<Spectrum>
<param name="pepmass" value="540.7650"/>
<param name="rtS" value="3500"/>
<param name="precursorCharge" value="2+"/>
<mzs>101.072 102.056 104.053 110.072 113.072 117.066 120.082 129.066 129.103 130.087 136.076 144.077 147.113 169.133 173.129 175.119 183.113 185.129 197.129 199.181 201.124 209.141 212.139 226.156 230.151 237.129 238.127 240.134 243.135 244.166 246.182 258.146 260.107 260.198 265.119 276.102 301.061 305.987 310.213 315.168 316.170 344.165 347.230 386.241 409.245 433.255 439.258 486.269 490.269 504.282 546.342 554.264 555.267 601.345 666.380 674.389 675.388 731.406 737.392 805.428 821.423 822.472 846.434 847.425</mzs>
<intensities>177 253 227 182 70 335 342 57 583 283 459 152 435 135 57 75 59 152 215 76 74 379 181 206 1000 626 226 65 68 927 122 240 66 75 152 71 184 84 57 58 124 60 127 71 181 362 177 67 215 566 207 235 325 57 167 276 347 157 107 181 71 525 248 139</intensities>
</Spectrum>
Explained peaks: {"101.072": "a2", "104.053": "imm. M", "129.066": "b2", "129.103": "y1-H2O", "130.087": "y1-NH3", "136.076": "imm. Y", "147.113": "y1", "226.156": "y2-H2O", "244.166": "y2", "260.107": "b3", "486.269": "y4-H2O", "504.282": "y4", "674.389": "y6", "821.423": "y7"}
Match: AGMM(ox)GIPYPK (confidence 0.60); alternatively AGM(ox)MGIPYPK (confidence 0.40)
Positional isomers that this scan does not fully resolve.
Species: Clostridioides difficile
Another precursor seems to contribute: HVPVIEVDGNNVTVK, charge 3, m/z 540.63; its peaks: y2 246.182, y3 347.230, b4 433.255, b5 546.342, b6 675.388, y7 731.406, y8 846.434

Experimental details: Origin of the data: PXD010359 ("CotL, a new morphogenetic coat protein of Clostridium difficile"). The sample material stems from Clostridioides difficile 630. The study characterises CotL, a spore coat protein of Clostridioides difficile needed for assembly of the spore coat and exosporium. Shotgun proteomics of purified spores was used to identify spore proteins. Only one run, from strain 630 spores, is deposited here. The sample: strain: 630; material: spores; extract: total spore proteins, urea 8 M. Proteins were digested with trypsin. Acquisition details: instrument Q Exactive HF, fragmentation HCD.